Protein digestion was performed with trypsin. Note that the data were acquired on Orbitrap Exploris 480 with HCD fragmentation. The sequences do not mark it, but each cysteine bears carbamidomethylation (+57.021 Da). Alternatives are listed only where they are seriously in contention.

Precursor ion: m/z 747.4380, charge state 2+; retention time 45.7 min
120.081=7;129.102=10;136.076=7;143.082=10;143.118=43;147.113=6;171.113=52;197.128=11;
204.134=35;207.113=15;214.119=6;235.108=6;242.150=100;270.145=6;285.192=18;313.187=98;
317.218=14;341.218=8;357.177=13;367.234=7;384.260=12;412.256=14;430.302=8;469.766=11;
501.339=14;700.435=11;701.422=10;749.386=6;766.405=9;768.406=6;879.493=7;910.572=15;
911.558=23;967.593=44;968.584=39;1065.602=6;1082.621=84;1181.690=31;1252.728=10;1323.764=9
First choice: AVAAVN[Deamidated]GPIAQALIGK, 80%; else AVAAVNGPIAQ[Deamidated]ALIGK, 10%; else AVAAVNGPIAQ[Deamidated]AILGK, 10%
Neutral mass: 1492.861 Da
Fragment matches for the leading candidate:
| m/z | ion |
|---|---|
| 129.10 | y1-H2O |
| 143.08 | int. AA |
| 143.12 | a2 |
| 147.11 | y1 |
| 171.11 | b2 |
| 204.13 | y2 |
| 242.15 | b3 |
| 285.19 | a4 |
| 313.19 | b4 |
| 317.22 | y3 |
| 341.22 | int. VAAV |
| 357.18 | int. AAVN[Deamidated] |
| 384.26 | a5 |
| 412.26 | b5 |
| 430.30 | y4 |
| 501.34 | y5 |
| 700.44 | y7 |
| 910.57 | y9 |
| 967.59 | y10 |
| 1065.60 | y11-NH3 |
| 1082.62 | y11 |
| 1181.69 | y12 |
| 1252.73 | y13 |
| 1323.76 | y14 |